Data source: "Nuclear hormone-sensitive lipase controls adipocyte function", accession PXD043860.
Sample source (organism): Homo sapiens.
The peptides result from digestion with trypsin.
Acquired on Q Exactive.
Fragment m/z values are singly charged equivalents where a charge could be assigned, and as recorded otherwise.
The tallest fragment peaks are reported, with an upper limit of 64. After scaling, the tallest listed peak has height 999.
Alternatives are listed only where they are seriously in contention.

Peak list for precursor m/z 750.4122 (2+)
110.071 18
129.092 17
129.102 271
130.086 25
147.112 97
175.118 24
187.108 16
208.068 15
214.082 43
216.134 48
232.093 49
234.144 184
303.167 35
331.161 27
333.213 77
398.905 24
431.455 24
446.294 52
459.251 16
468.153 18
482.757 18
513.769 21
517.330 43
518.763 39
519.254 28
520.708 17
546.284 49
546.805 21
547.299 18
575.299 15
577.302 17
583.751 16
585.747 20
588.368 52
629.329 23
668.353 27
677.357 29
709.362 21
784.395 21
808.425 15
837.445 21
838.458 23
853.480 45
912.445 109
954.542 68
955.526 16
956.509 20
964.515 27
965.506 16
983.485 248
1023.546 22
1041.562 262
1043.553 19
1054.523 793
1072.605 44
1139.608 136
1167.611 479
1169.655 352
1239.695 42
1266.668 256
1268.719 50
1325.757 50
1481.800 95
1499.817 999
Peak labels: [(110.071, "immonium H"), (129.102, "y1-18"), (130.086, "y1-17"), (147.112, "y1"), (187.108, "int VS"), (214.082, "b3-18"), (216.134, "y2-18"), (232.093, "b3"), (234.144, "y2"), (303.167, "a4"), (331.161, "b4"), (333.213, "y3"), (446.294, "y4"), (459.251, "b5"), (517.330, "y5"), (518.763, "b11-18^2"), (519.254, "b11-17^2"), (546.284, "b6"), (575.299, "b12-18^2"), (588.368, "y6"), (629.329, "b7-18"), (668.353, "b14-18^2"), (677.357, "b14^2"), (784.395, "b8"), (853.480, "y8"), (912.445, "b9"), (954.542, "y9"), (983.485, "b10"), (1023.546, "y10-18"), (1041.562, "y10"), (1054.523, "b11"), (1139.608, "a12"), (1167.611, "b12"), (1169.655, "y11"), (1266.668, "b13"), (1268.719, "y12"), (1325.757, "y13"), (1499.817, "prec")]
Ranked matches:
1. SSGVKSTHQAAIVSK (prob. 0.99)
Mods: none; Elemental formula: C63H110N20O22; Share of listed intensity explained: 89%; Bond coverage: 13 of 14; From protein: Caldesmon (CALD1, Q05682); Measured neutral mass: 1498.810 Da; Order not shown by the fragments: none